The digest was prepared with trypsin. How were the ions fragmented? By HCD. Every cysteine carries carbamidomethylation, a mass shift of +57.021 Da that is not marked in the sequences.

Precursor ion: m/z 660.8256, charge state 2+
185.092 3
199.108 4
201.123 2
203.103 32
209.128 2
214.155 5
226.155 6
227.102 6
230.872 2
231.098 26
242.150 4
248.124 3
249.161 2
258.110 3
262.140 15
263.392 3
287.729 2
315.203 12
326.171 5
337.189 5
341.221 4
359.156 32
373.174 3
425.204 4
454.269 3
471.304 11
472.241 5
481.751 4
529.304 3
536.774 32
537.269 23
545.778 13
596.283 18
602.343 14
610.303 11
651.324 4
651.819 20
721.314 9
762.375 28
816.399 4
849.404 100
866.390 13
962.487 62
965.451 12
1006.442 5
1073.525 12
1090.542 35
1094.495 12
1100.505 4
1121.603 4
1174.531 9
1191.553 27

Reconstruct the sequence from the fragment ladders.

The uncharged mass of the precursor at m/z 660.8256 (2+) is 1319.637 Da.

y ions read from the C-terminal end; the starting point is water plus a proton (19.018):
y 315.203: +296.185 = an unresolved gap
y 471.304: +156.101 = R
y 602.343: +131.039 = M
y 762.375: +160.032 = C(+57.02)
y 849.404: +87.029 = S
y 962.487: +113.083 = L/I
y 1090.542: +128.055 = Q
Gap from the last y ion to MH+: 230.10 = a gap, perhaps E + T, or M + V

Here is the b series, read from the N-terminus and starting from a proton (1.007):
b2 231.098: +230.091 = a gap, perhaps E + T, or M + V
b3 359.156: +128.058 = Q
b4 472.241: +113.085 = L/I
b 1006.442: +534.201 = an unresolved gap
b 1174.531: +168.089 = a gap, perhaps A + P
Between the last b ion and the whole peptide (MH+ - H2O): 128.10 = K

Reading, N- to C-terminus: [gap 230.091]QLSCMR[gap 168.089]K (unresolved stretches are given as masses). Any L could be I.

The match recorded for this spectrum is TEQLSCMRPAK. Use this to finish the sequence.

230.091 = TE (calculated 230.090)
168.089 = PA (calculated 168.090)
Total: 1319.633 Da calculated, 1319.637 Da from the precursor.

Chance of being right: 99%
Peak identities: y2-NH3 201.123; a2 203.103; int. QL-CO 214.155; b2 231.098; int. QL 242.150; int. EQ 258.110; y3 315.203; b3 359.156; y6-NH3²⁺ 373.174; y7²⁺ 425.204; y4 471.304; b4 472.241; y8²⁺ 481.751; y9-H2O²⁺ 536.774; y9-NH3²⁺ 537.269; y9²⁺ 545.778; y5 602.343; y10²⁺ 610.303; precursor-H2O²⁺ 651.819; y6 762.375; y7 849.404; y8 962.487; b8 1006.442; y9-NH3 1073.525; y9 1090.542; b10 1174.531